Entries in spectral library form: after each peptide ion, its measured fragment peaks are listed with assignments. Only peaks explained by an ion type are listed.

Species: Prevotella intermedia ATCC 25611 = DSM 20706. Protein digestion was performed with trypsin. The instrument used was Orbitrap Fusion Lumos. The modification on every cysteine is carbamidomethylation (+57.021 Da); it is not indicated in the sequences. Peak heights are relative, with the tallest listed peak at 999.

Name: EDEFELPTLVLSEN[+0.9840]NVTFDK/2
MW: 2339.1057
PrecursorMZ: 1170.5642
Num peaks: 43
120.081 376 imm(F)
181.097 87 PT-18 internal
199.108 97 PT internal
227.066 235 b2-18
231.113 132 TF-18 internal
243.134 134 EL internal
245.077 422 b2
249.124 122 TF internal
259.108 127 EF-18 internal
262.140 174 y2
277.118 687 EF internal
294.181 183 LPT-18 internal
312.192 297 LPT internal
356.109 418 b3-18
374.120 490 b3
388.151 138 EFE-18 internal
390.203 161 FEL internal
392.146 179 DEF internal
406.161 168 EFE internal
409.208 190 y3
411.260 307 PTLV internal
493.194 111 a4
503.176 232 b4-18
510.256 502 y4
521.188 345 b4
524.345 197 PTLVL internal
609.325 197 y5
622.235 100 a5
632.220 140 b5-18
650.231 279 b5
723.368 550 y6
735.320 67 a6
763.318 146 b6
838.395 451 y7
967.438 195 y8
1054.470 533 y9
1167.554 547 y10
1266.623 318 y11
1379.706 112 y12
1480.753 78 y13
1559.795 151 y14-18
1577.807 999 y14
1690.889 98 y15
Chance of being right: 0.95

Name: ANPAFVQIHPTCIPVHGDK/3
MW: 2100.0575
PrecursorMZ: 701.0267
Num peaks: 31
110.071 302 imm(H)
120.080 102 imm(F)
129.102 259 y1-18
141.102 246 PA-28 internal
147.113 191 y1
169.061 211 b2-17
169.097 381 PA internal
186.087 485 b2
251.151 119 IH internal
316.166 265 PAF internal
319.162 177 y3
337.151 190 b4-17
375.202 192 FVQ internal
456.221 253 y4
543.294 228 PAFVQ internal
562.281 173 y10^2
630.811 103 y11^2
639.333 234 y17^3
639.668 458 y17^3 13C
652.342 519 y6
656.377 138 PAFVQI internal
742.876 130 y13-17^2
751.385 131 y13^2
765.433 112 y7
800.919 424 y14^2
874.451 404 y15^2
909.971 616 y16^2
958.497 390 y17^2
1123.557 999 y10
1260.615 264 y11
1373.701 130 y12
Chance of being right: 0.99

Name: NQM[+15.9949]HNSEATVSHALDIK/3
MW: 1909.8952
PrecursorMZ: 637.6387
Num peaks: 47
110.071 153 imm(H)
129.102 260 y1-18
130.086 125 y1-17
147.113 381 y1
225.098 53 b2-18
226.082 84 b2-17
242.186 89 y2-18
243.109 159 b2
260.197 999 y2
296.135 41 SHA internal
375.224 44 y3
390.145 56 b3
392.221 59 y7^2
429.165 61 b7^2
437.214 145 HALD internal
464.683 43 b8^2
488.308 67 y4
506.201 102 b9-18^2
515.206 56 b9^2
527.203 44 b4
559.345 157 y5
616.307 64 parent-64^3
631.965 43 parent-17^3
632.296 68 parent-17^3 13C
641.246 47 b5
676.786 58 b12^2
692.858 42 y13^2
696.404 185 y6
712.305 90 b13^2
761.386 80 y14^2
783.436 440 y7
802.904 63 y15-64^2
817.356 43 b15-18^2
817.851 150 b15-17^2
826.360 493 b15^2
834.902 58 y15^2
857.321 58 b7
882.503 133 y8
928.357 105 b8
983.551 89 y9
1011.394 98 b9-18
1029.406 92 b9
1054.589 72 y10
1110.463 40 b10-18
1128.475 41 b10
1197.492 56 b11-18
1215.502 54 b11
Chance of being right: 0.99